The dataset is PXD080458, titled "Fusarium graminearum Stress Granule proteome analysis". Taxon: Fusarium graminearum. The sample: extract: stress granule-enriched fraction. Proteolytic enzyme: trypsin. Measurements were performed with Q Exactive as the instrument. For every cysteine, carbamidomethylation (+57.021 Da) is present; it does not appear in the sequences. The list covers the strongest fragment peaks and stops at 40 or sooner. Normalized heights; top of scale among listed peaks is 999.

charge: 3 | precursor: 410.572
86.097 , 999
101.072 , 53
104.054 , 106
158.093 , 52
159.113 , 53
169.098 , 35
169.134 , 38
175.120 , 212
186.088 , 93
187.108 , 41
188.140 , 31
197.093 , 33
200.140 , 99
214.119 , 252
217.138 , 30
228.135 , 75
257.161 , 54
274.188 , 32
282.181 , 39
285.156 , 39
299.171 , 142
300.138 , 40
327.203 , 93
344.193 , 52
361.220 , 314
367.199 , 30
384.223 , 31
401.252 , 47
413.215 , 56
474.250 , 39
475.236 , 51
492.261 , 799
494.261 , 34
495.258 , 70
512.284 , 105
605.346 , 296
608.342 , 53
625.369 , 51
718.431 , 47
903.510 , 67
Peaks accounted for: 86.10 (immonium L/I), 492.26 (y4), 361.22 (y3), 605.35 (y5), 214.12 (b2), 175.12 (y1), 299.17 (internal-IGQ), 104.05 (immonium M), 512.28 (b5), 200.14 (internal-NI-CO), 327.20 (b3), 186.09 (internal-GQ), 228.14 (internal-NI), 495.26 (b5-NH3), 903.51 (y8), 413.22 (internal-NIGQ), 257.16 (y2-NH3), 101.07 (immonium Q), 608.34 (b6-NH3), 159.11 (internal-SV-CO), 344.19 (y3-NH3), 158.09 (y1-NH3), 475.24 (y4-NH3), 625.37 (b6), 718.43 (y6), 187.11 (internal-SV), 474.25 (y4-H2O), 285.16 (internal-NIG), 169.10 (internal-SV-H2O), 197.09 (b2-NH3), 274.19 (y2), 384.22 (b4), 367.20 (b4-NH3)
Sequences that fit:
* VNIGQILMSVR (near certain, 99%)
Molecular formula: C53H96N16O15S
Monoisotopic mass: 1228.6962 Da
Cleavages seen: 9 of 10
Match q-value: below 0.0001
Protein: Uncharacterized protein (FUG_LOCUS35048, A0A2H3FK89)
Location: 129-139
Species: Gibberella zeae
Precursor neutral mass: 1228.694 Da
Order not fixed by the main ion series: V1-N2